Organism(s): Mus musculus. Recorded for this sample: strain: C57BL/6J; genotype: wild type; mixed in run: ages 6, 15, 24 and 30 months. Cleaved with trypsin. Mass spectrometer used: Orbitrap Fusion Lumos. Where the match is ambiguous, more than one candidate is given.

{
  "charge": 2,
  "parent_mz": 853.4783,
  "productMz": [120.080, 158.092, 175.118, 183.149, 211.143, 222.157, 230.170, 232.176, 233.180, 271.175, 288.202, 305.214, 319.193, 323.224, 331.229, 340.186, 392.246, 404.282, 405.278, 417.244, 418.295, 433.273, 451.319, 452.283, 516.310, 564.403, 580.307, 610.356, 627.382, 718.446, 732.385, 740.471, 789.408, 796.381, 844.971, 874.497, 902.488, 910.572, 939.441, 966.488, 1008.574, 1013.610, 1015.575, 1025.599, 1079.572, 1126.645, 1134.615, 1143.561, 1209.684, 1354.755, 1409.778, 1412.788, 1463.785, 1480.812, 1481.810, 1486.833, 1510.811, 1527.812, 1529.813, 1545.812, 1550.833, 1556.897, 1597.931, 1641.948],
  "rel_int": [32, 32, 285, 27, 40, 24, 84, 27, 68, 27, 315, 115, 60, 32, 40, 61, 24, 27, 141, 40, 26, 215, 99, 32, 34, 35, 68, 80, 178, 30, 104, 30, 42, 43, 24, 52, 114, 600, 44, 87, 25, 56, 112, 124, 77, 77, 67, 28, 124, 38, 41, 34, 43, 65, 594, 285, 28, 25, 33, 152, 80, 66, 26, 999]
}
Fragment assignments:
ion	m/z
y8	910.572
y2	288.202
y1	175.118
b1	433.273
y5	627.382
a1	405.278
y11-CH4SO	1209.684
y9	1025.599
whole tag	305.214
b6-CH4SO	902.488
b7-CH4SO	1015.575
b4-CH4SO	732.385
b6	966.488
y5-NH3	610.356
y10	1126.645
b7	1079.572
b2	580.307
internal PLE	340.186
b4	796.381
b5-CH4SO	789.408
y3	417.244
b10-CH4SO	1354.755
b2-CH4SO	516.310
y1-NH3	158.092
y6	740.471
y2-NH3	271.175
y9-NH3	1008.574
prec-NH3++	844.971
Candidate: [TMTpro]-QM[Oxidation]TDGLIPLEIR (99%)
Molecular formula: C68[13C]7H129N17[15N]2O23S
Theoretical neutral mass: 1704.9405 Da
Precursor mass error: +0.9 ppm
Intensity explained: 48%
Backbone bonds with an ion: 9 of 11
Measured neutral mass: 1704.942 Da